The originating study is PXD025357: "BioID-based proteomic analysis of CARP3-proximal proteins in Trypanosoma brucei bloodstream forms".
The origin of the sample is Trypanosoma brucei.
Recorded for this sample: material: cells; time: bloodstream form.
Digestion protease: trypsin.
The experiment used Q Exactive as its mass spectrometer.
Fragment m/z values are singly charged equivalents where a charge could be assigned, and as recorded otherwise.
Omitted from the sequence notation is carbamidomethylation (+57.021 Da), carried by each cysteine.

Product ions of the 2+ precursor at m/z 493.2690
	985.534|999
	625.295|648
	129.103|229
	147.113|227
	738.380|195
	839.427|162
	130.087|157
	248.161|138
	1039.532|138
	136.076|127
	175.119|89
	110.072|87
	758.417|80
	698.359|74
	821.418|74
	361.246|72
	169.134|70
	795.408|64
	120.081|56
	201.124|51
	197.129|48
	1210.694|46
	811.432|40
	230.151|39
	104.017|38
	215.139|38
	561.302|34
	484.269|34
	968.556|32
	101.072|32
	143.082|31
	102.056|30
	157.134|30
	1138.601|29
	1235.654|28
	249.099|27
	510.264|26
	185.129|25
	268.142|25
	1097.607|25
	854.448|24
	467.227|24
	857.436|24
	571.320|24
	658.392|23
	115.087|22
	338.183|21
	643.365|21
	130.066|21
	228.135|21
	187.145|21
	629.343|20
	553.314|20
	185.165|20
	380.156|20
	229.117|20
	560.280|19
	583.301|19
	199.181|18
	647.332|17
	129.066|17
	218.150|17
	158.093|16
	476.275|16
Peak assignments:
147.113: y1
248.161: y2
361.246: y3
476.275: y4
268.142: b2
510.264: b4
625.295: b5
738.380: b6
839.427: b7
129.103: y1-H2O
130.087: y1-NH3
230.151: y2-H2O
380.156: b3-NH3
821.418: b7-H2O
811.432: a7
484.269: p-H2O^2+
985.534: p
101.072: imm(Q)
102.056: imm(E)
First choice: [Gln->pyro-Glu]-QRELDITK [99%]
Chemical formula: C42H72N12O15; Calculated mass: 984.5240 Da; Mass error: -0.6 ppm; Matched intensity: 65%; Bonds covered: 5 of 7; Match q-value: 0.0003